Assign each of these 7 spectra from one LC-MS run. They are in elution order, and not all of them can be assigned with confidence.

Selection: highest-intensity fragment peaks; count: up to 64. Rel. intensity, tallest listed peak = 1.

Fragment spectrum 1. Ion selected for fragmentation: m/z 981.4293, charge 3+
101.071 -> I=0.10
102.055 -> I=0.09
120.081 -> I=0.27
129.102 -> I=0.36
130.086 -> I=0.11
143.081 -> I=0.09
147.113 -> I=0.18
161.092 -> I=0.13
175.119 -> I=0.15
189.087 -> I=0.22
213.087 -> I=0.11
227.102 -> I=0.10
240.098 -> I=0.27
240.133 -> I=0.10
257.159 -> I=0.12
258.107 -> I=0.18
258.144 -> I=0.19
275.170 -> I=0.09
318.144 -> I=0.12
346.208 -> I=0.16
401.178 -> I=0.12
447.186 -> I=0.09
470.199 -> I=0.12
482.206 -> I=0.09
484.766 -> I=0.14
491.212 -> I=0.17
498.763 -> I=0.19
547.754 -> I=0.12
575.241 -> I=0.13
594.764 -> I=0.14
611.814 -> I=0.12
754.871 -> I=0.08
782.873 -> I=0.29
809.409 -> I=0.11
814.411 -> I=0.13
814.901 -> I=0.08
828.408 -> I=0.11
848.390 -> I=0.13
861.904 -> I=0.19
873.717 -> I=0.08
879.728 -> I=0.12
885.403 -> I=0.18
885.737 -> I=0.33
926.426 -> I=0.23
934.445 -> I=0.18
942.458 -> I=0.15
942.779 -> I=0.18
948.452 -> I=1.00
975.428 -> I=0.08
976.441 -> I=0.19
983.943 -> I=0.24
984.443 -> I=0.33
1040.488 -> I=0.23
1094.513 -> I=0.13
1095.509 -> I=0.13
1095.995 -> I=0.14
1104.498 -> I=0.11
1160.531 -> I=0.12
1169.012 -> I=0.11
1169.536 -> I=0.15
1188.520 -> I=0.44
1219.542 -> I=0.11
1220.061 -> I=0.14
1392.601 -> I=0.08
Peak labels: 147.113 -> y1+, 275.170 -> y2+, 346.208 -> y3+, 809.409 -> y7+, 782.873 -> y14++, 861.904 -> y16++, 926.426 -> y17++, 983.943 -> y18++, 1040.488 -> y19++, 1104.498 -> y20++, 1169.012 -> y21++, 1219.542 -> y22++, 189.087 -> b2+, 129.102 -> y1-H2O+, 130.086 -> y1-NH3+, 257.159 -> y2-H2O+, 258.144 -> y2-NH3+, 975.428 -> y18-NH3++, 1095.509 -> y20-H2O++, 1095.995 -> y20-NH3++, 1160.531 -> y21-NH3++, 258.107 -> b3-H3PO4+, 161.092 -> a2+, 101.071 -> imm Q, 102.055 -> imm E, 120.081 -> imm F, 984.443 -> y18++ isotope
Best hit: TSS[Phospho]FTEQLDEGTPNRESGDTQSFAQK isolated at M+2 [fair]; TS[Phospho]SFTEQLDEGTPNRESGDTQSFAQK isolated at M+2 [speculative]; TSSFT[Phospho]EQLDEGTPNRESGDTQSFAQK isolated at M+2 [speculative]

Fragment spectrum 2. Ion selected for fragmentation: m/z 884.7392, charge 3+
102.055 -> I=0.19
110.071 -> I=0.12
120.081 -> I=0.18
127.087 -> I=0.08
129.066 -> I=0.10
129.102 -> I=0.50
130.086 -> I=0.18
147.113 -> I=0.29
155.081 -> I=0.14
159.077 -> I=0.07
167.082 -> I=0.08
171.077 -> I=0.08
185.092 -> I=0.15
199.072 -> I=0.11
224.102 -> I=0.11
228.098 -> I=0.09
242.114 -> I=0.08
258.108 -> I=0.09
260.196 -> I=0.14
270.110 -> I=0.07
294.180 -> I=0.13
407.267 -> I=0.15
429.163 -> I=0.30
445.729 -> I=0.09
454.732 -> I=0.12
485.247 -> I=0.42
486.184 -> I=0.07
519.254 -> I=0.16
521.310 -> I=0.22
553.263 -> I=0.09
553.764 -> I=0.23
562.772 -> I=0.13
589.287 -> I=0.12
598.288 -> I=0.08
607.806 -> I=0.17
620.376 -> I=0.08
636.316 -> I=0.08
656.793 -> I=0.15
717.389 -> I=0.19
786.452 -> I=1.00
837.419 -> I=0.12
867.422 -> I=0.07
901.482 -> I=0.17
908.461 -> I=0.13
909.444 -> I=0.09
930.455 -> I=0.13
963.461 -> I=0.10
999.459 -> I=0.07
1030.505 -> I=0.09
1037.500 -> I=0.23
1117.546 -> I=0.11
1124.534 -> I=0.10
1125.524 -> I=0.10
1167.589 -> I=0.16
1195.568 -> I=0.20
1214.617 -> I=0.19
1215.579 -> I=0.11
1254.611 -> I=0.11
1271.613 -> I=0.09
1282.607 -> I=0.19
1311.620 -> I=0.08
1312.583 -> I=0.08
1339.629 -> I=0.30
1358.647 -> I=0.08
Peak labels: 147.113 -> y1+, 260.196 -> y2+, 407.267 -> y3+, 521.310 -> y4+, 620.376 -> y5+, 999.459 -> y8+, 1312.583 -> y11+, 656.793 -> y11++, 129.066 -> b2+, 258.108 -> b3+, 485.247 -> b5+, 837.419 -> b9+, 908.461 -> b10+, 454.732 -> b10++, 1037.500 -> b11+, 519.254 -> b11++, 1124.534 -> b12+, 562.772 -> b12++, 1195.568 -> b13+, 598.288 -> b13++, 1282.607 -> b14+, 1339.629 -> b15+, 129.102 -> y1-H2O+, 130.086 -> y1-NH3+, 786.452 -> y7-H3PO4+, 901.482 -> y8-H3PO4+, 1117.546 -> y10-H3PO4+, 1214.617 -> y11-H3PO4+, 607.806 -> y11-H3PO4++, 1271.613 -> y12-H3PO4+, 636.316 -> y12-H3PO4++, 1358.647 -> y13-H3PO4+, 445.729 -> b10-H2O++, 553.764 -> b12-H2O++, 589.287 -> b13-H2O++, 1254.611 -> a14+, 1311.620 -> a15+, 127.087 -> int. PG-CO, 155.081 -> int. PG, 159.077 -> int. SA, 167.082 -> int. PS-H2O, 185.092 -> int. PS, 224.102 -> int. SGP-H2O, 242.114 -> int. SGP, 429.163 -> int. PSED, 553.263 -> int. PGPTAE, 102.055 -> imm E, 120.081 -> imm F
Best hit: AGEARPGPTAESASGPSEDPS[Phospho]VNFLK isolated at M+1 [firm]
Mods: phosphorylation on S21; Calculated monoisotopic mass: 2650.1912 Da; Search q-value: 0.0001

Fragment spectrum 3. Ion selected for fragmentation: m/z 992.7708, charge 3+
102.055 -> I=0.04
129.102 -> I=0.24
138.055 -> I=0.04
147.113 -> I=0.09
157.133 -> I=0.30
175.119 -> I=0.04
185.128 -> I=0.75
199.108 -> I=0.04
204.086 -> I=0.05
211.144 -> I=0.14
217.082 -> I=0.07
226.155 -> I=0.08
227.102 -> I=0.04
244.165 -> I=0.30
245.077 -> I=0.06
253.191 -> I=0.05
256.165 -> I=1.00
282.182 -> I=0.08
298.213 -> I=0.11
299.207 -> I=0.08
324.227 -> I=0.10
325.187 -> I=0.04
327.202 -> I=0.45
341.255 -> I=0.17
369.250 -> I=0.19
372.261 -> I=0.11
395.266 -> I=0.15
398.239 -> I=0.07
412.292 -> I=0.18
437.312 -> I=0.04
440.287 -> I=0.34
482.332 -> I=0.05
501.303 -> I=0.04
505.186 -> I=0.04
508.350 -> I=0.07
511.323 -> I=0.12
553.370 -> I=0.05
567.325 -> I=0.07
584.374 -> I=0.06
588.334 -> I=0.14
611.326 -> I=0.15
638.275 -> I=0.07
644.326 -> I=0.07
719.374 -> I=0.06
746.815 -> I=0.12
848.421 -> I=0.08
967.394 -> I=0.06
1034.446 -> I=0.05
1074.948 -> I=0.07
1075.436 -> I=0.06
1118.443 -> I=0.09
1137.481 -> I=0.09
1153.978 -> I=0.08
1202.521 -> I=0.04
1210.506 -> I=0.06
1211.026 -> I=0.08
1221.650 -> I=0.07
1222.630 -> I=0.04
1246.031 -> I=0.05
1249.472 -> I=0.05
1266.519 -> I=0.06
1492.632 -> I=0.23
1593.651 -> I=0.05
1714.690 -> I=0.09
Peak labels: 147.113 -> y1+, 244.165 -> y2+, 372.261 -> y3+, 501.303 -> y4+, 588.334 -> y5+, 719.374 -> y6+, 848.421 -> y7+, 1137.481 -> y9+, 1266.519 -> y10+, 1492.632 -> y12+, 746.815 -> y12++, 185.128 -> b2+, 256.165 -> b3+, 369.250 -> b4+, 440.287 -> b5+, 553.370 -> b6+, 129.102 -> y1-H2O+, 226.155 -> y2-H2O+, 157.133 -> a2+, 341.255 -> a4+, 412.292 -> a5+, 199.108 -> int. TP, 217.082 -> int. SE, 227.102 -> int. PE, 298.213 -> int. LAL, 327.202 -> int. AALA, 102.055 -> imm E
Best hit: LAALALAS[Phospho]SENSSSTPEEC[Carbamidomethyl]EEMSEKPK isolated at M+1 [speculative]; LAALALASSENSSST[Phospho]PEEC[Carbamidomethyl]EEMSEKPK isolated at M+1 [speculative]; LAALALASSENS[Phospho]SSTPEEC[Carbamidomethyl]EEMSEKPK isolated at M+1 [speculative]; LAALALASSENSS[Phospho]STPEEC[Carbamidomethyl]EEMSEKPK isolated at M+1 [speculative]

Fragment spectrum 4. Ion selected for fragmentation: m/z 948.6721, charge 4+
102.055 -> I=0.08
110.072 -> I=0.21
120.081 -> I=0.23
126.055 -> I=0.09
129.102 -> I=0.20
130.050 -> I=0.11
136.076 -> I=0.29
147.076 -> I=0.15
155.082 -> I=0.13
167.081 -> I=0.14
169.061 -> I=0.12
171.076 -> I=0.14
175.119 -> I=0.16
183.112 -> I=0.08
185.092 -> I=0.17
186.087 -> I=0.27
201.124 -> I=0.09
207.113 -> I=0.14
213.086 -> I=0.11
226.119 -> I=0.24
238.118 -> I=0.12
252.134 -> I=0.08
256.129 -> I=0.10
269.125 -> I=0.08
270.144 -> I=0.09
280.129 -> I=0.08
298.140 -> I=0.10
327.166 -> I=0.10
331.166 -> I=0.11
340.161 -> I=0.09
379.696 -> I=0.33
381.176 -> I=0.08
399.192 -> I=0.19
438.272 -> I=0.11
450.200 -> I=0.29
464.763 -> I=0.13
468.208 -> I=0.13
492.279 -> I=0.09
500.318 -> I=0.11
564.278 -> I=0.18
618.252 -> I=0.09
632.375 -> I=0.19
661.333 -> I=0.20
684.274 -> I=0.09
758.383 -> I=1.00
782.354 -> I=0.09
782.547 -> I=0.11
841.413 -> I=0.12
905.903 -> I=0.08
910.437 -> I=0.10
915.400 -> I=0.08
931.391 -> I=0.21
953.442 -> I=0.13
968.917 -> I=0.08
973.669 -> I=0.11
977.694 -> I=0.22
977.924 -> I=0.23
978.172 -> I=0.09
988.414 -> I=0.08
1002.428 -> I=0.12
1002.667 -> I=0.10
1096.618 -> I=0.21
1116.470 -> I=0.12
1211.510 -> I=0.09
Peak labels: 175.119 -> y1+, 564.278 -> y4+, 661.333 -> y5+, 331.166 -> y5++, 758.383 -> y6+, 379.696 -> y6++, 1211.510 -> y10+, 186.087 -> b2+, 340.161 -> b4+, 931.391 -> b10+, 988.414 -> b11+, 1116.470 -> b12+, 450.200 -> y3-NH3+, 841.413 -> y7-H3PO4+, 169.061 -> b2-NH3+, 238.118 -> int. PSA-H2O, 256.129 -> int. PSA, 269.125 -> int. PGN, 327.166 -> int. PSAA, 618.252 -> int. PGNAYD, 102.055 -> imm E, 136.076 -> imm Y
Best hit: GQPGNAYDGAGQPSAAYLSM[Oxidation]SQGAVANANST[Phospho]PPPYER isolated at M+1 [fair]; GQPGNAYDGAGQPSAAYLSM[Oxidation]SQGAVANANS[Phospho]TPPPYER isolated at M+1 [speculative]; GQPGNAYDGAGQPS[Phospho]AAYLSM[Oxidation]SQGAVANANSTPPPYER isolated at M+1 [speculative]

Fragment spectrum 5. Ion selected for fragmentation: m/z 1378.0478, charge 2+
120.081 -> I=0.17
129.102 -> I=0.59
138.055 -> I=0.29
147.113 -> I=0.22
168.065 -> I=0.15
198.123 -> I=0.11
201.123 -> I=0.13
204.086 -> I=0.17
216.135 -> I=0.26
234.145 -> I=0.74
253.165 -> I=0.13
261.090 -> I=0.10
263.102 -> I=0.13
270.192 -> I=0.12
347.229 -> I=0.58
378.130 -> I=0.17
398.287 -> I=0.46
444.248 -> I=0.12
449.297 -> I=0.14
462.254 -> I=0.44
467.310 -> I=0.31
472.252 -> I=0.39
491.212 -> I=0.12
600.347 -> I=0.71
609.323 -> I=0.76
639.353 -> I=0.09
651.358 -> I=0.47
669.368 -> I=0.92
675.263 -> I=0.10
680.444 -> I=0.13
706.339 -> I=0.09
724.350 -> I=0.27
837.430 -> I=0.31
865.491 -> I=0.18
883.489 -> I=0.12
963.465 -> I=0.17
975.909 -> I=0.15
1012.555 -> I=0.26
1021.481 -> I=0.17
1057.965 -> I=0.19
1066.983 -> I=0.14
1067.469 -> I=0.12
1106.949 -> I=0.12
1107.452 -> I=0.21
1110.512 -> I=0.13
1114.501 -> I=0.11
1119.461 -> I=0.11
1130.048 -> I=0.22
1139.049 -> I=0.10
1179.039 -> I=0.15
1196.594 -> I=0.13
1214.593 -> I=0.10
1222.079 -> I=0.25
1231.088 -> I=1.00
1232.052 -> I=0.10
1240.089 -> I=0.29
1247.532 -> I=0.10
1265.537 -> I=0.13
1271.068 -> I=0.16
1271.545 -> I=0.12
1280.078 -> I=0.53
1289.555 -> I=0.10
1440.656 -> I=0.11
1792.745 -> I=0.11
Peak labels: 147.113 -> y1+, 234.145 -> y2+, 347.229 -> y3+, 462.254 -> y4+, 609.323 -> y5+, 724.350 -> y6+, 837.430 -> y7+, 1119.461 -> y9+, 472.252 -> b4+, 600.347 -> b5+, 963.465 -> b8+, 129.102 -> y1-H2O+, 216.135 -> y2-H2O+, 444.248 -> y4-H2O+, 706.339 -> y6-H2O+, 1021.481 -> y9-H3PO4+, 669.368 -> b6-H3PO4+, 865.491 -> b8-H3PO4+, 1012.555 -> b9-H3PO4+, 201.123 -> int. IS, 263.102 -> int. DF, 270.192 -> int. LR, 378.130 -> int. DFD, 398.287 -> int. LRK, 491.212 -> int. DLDF, 120.081 -> imm F
Best hit: SDLRKS[Phospho]PVFS[Phospho]DEDS[Phospho]DLDFDISK [firm]
Mods: phosphorylation on S6, phosphorylation on S10 and phosphorylation on S14; Calculated monoisotopic mass: 2754.0752 Da; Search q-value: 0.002

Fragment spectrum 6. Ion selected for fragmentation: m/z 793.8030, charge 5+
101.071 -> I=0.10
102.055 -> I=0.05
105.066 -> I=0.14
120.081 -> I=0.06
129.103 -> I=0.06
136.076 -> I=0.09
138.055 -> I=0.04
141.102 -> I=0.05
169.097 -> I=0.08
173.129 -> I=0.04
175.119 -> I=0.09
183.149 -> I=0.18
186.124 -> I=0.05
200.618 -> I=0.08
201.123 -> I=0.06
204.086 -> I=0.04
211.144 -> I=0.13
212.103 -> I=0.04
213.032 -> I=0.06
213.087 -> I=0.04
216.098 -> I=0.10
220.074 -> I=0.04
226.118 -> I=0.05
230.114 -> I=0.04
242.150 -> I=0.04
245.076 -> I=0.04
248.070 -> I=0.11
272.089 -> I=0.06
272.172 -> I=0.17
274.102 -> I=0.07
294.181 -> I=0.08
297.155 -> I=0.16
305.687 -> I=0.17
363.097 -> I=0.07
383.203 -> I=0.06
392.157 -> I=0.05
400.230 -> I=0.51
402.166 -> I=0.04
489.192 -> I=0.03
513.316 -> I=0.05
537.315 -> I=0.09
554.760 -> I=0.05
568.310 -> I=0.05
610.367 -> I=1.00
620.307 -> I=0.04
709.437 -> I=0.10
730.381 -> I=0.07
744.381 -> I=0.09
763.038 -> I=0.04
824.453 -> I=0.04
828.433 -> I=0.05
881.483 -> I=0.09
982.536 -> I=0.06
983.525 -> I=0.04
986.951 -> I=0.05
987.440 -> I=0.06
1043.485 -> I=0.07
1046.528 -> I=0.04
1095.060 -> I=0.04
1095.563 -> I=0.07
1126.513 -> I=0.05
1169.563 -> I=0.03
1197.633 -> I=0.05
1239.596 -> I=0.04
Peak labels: 175.119 -> y1+, 400.230 -> y4+, 200.618 -> y4++, 513.316 -> y5+, 610.367 -> y6+, 305.687 -> y6++, 709.437 -> y7+, 824.453 -> y8+, 881.483 -> y9+, 982.536 -> y10+, 1197.633 -> y12+, 129.103 -> b2++, 1126.513 -> b9+, 1239.596 -> b10+, 620.307 -> b10++, 986.951 -> b16++, 1043.485 -> b17++, 383.203 -> y4-NH3+, 204.086 -> b3-NH3++, 828.433 -> b7-H3PO4+, 554.760 -> b9-H2O++, 141.102 -> int. PA-CO, 169.097 -> int. PA, 173.129 -> int. TV-CO, 183.149 -> int. LP-CO, 201.123 -> int. TV, 211.144 -> int. LP, 212.103 -> int. QT-H2O, 216.098 -> int. SQ, 226.118 -> int. PAG, 230.114 -> int. QT, 242.150 -> int. IQ, 274.102 -> int. TGD, 297.155 -> int. PAQ, 568.310 -> int. PAQTGL, 101.071 -> imm Q, 102.055 -> imm E
Best hit: KKS[Phospho]MEELTVIQC[Carbamidomethyl]TSQELPAQTGLLSQTGDVPLPAGR isolated at M+2 [fair]; KKSMEELT[Phospho]VIQC[Carbamidomethyl]TSQELPAQTGLLSQTGDVPLPAGR isolated at M+2 [speculative]

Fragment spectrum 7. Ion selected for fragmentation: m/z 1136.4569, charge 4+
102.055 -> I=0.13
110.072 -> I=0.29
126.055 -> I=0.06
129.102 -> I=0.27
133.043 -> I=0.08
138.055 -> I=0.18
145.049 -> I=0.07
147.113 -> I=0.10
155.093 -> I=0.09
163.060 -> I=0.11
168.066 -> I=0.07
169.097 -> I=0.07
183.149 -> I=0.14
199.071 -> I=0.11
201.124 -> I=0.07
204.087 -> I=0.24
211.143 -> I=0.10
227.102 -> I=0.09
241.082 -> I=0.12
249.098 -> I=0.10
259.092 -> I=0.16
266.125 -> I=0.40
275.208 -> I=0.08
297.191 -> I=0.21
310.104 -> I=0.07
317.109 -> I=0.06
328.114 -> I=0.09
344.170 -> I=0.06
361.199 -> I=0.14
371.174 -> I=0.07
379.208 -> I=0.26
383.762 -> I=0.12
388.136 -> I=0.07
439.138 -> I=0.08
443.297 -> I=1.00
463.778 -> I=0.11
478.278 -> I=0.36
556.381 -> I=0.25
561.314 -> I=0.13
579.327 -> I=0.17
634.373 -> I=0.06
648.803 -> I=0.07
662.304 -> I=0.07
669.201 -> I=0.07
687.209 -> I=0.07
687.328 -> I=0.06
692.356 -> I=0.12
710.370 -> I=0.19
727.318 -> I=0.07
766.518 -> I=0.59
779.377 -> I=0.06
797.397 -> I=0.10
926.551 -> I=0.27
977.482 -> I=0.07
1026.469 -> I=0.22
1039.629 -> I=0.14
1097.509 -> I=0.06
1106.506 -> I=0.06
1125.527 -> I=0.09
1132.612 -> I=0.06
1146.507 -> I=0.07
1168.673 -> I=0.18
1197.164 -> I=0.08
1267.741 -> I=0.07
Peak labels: 147.113 -> y1+, 275.208 -> y2+, 443.297 -> y4+, 556.381 -> y5+, 766.518 -> y7+, 383.762 -> y7++, 926.551 -> y8+, 463.778 -> y8++, 1039.629 -> y9+, 1168.673 -> y10+, 1267.741 -> y11+, 634.373 -> y11++, 266.125 -> b2+, 379.208 -> b3+, 478.278 -> b4+, 579.327 -> b5+, 710.370 -> b6+, 797.397 -> b7+, 1026.469 -> b9+, 1125.527 -> b10+, 129.102 -> y1-H2O+, 977.482 -> y17-H3PO4++, 1146.507 -> y19-H2O++, 249.098 -> b2-NH3+, 361.199 -> b3-H2O+, 561.314 -> b5-H2O+, 692.356 -> b6-H2O+, 779.377 -> b7-H2O+, 662.304 -> b12-H3PO4++, 169.097 -> int. PA, 183.149 -> int. PI-CO, 201.124 -> int. VT, 211.143 -> int. PI, 241.082 -> int. EE-H2O, 259.092 -> int. EE, 297.191 -> int. PAK, 317.109 -> int. SND, 371.174 -> int. LC[Carbamidomethyl]P, 388.136 -> int. EEE, 102.055 -> imm E, 110.072 -> imm H, 133.043 -> imm C(cam)
Best hit: HQIVTMSNDVS[Phospho]EEES[Phospho]EEEEEDS[Phospho]DEEEVELC[Carbamidomethyl]PILPAKK [good]
Mods: phosphorylation on S11, phosphorylation on S15, phosphorylation on S22 and carbamidomethylation on C30; Calculated monoisotopic mass: 4541.7829 Da; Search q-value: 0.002

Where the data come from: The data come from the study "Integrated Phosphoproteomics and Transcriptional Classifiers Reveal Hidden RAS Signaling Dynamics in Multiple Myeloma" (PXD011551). Species sampled: Homo sapiens. Experimental condition: health: multiple myeloma; strain: AMO-1; extract: phosphopeptide enrichment (Fe3+-IMAC). Protein digestion was performed with trypsin. Instrument used: Q Exactive Plus. Fragmentation used: HCD.